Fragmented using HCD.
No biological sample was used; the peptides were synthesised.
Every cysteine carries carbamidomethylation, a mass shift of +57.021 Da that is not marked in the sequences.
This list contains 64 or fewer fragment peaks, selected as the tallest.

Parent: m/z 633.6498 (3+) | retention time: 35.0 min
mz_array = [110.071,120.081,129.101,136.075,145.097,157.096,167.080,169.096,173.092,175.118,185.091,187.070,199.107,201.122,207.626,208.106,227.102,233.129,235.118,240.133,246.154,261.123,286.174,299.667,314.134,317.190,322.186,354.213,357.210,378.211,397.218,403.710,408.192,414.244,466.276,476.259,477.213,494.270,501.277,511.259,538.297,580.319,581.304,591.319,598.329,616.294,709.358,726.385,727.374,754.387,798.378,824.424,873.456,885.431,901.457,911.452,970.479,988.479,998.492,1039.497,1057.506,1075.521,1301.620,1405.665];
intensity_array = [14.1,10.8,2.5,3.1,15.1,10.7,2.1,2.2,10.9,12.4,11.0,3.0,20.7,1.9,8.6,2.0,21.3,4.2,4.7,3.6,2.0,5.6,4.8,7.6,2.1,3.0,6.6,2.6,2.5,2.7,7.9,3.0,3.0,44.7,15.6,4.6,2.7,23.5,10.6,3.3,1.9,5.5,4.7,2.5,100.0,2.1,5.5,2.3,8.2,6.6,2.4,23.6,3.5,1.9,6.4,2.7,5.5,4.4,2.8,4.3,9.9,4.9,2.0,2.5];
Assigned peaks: 175.118 (y(1)); 246.154 (y(2)); 317.190 (y(3)); 414.244 (y(4)); 207.626 (y(4)^2); 501.277 (y(5)); 598.329 (y(6)); 299.667 (y(6)^2); 727.374 (y(7)); 824.424 (y(8)); 911.452 (y(9)); 998.492 (y(10)); 1405.665 (y(13)); 173.092 (b(2)); 286.174 (b(3)); 357.210 (b(4)); 494.270 (b(5)); 591.319 (b(6)); 754.387 (b(7)); 901.457 (b(8)); 988.479 (b(9)); 1075.521 (b(10)); 1301.620 (b(12)); 397.218 (y(4)-17); 580.319 (y(6)-18); 581.304 (y(6)-17); 709.358 (y(7)-18); 403.710 (y(8)-18^2); 798.378 (y(15)-18^2); 476.259 (b(5)-18); 970.479 (b(9)-18); 1057.506 (b(10)-18); 145.097 (a(2)); 466.276 (a(5)); 873.456 (a(8)); 157.096 (internal SP-28); 167.080 (internal SP-18); 169.096 (internal PA); 185.091 (internal SP); 199.107 (internal PE-28); 227.102 (internal PE); 233.129 (internal PY-28); 235.118 (internal HP); 240.133 (internal PAA); 261.123 (internal PY); 314.134 (internal SPE); 322.186 (internal LAH); 408.192 (internal PYF); 110.071 (immonium H); 120.081 (immonium F); 136.075 (immonium Y)
Candidate peptides:
#1 TALAHPYFSSPEPSPAAR - almost certain
Modifications: none
Formula: C86H127N23O26
Calculated mass: 1897.9323 Da
Precursor error: -2.5 ppm
Intensity explained: 94%
Cleavages seen: 16 of 17
Observed mass: 1897.928 Da
Order taken from the database: T1-A2